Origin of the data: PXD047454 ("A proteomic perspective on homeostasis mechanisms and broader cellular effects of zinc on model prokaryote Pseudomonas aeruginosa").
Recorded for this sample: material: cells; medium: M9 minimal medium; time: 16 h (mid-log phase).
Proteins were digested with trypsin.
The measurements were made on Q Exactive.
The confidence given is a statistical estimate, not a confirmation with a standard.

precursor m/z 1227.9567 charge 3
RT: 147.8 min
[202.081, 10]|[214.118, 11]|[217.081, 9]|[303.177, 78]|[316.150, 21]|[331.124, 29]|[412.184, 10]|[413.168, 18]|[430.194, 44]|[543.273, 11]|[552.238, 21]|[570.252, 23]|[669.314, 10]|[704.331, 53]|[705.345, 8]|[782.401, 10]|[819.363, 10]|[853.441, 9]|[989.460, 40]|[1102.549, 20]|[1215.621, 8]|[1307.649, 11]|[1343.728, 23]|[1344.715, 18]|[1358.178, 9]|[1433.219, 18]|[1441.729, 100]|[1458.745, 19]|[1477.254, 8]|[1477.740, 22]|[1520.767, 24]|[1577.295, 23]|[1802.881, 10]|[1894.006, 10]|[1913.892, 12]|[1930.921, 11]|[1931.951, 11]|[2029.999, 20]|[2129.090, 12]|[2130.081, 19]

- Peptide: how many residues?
  It contains 36 residues.

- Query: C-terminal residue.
  It is arginine (R).

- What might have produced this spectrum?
  VNSEVLSAPATNGDVVVVQTQDDKLIGLDAASGDQR
ID confidence: firm

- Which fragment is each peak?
  1441.729 y28(2+) | 303.177 y2 | 704.331 y7 | 430.194 b4 | 989.460 y10 | 331.124 int(NSE) | 1520.767 y30(2+) | 1343.728 y13 | 1577.295 y31(2+) | 316.150 int(SEV) | 1102.549 y11 | 2029.999 y19 | 1458.745 y14 | 2130.081 y20 13C | 413.168 b4-NH3 | 1433.219 y28-NH3(2+) | 2129.090 y20 | 1913.892 y18-NH3 | 214.118 b2 | 543.273 y11-NH3(2+) | 1930.921 y18 | 412.184 b4-H2O | 202.081 int(NS) | 782.401 b8-H2O | 819.363 y8 | 1802.881 y17 | 217.081 int(SE) | 1477.254 y29(2+) | 1215.621 y12

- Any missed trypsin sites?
  1, namely after K24.